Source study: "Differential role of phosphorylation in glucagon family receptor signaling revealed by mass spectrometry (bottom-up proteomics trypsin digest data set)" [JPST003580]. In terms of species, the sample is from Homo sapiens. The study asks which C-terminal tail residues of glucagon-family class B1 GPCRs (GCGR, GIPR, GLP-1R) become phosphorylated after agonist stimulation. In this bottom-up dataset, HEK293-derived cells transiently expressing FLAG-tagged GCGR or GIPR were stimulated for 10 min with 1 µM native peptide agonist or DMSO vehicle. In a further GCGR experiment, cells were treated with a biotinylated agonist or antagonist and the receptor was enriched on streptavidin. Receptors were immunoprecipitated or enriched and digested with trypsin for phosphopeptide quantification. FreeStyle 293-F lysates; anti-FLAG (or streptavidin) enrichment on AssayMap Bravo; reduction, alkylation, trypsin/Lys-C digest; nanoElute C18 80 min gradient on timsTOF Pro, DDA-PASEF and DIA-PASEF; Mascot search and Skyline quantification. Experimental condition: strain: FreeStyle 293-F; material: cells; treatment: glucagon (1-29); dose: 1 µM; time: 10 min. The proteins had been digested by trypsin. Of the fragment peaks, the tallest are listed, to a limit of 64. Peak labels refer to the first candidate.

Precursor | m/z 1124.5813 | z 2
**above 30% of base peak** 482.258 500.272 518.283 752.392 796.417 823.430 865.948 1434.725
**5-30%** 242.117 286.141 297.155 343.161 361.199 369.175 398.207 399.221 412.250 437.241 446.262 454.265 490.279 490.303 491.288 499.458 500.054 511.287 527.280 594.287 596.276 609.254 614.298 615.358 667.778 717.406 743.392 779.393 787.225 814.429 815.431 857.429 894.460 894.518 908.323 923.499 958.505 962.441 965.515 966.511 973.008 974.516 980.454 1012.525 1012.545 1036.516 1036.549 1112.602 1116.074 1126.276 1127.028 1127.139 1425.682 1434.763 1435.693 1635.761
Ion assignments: 412.250 y4 | 527.280 y5 | 752.392 y7 | 823.430 y8 | 894.460 y9 | 965.515 y10 | 1036.549 y11 | 1434.725 y15 | 865.948 y18++ | 973.008 y20++ | 518.283 b5 | 743.392 b7 | 814.429 b8 | 1012.525 b10 | 857.429 y18-NH3++ | 286.141 b3-H2O | 500.272 b5-H2O | 796.417 b8-H2O | 1116.074 p-NH3++ | 297.155 int. PQA | 343.161 int. EAAA | 966.511 y10 13C
Top candidate: TTTTLPQAPTEAAAAAPQDPAPK (0.99)
Formula: C97H158N26O35 | Calculated mass: 2247.1383 Da | Precursor error: +4.3 ppm | Organism: Homo sapiens | Precursor neutral mass: 2247.148 Da | Order not fixed by the main ion series: T4-L5, P6-Q7, P9-T10, E11-A12, P17-Q18, P20-K23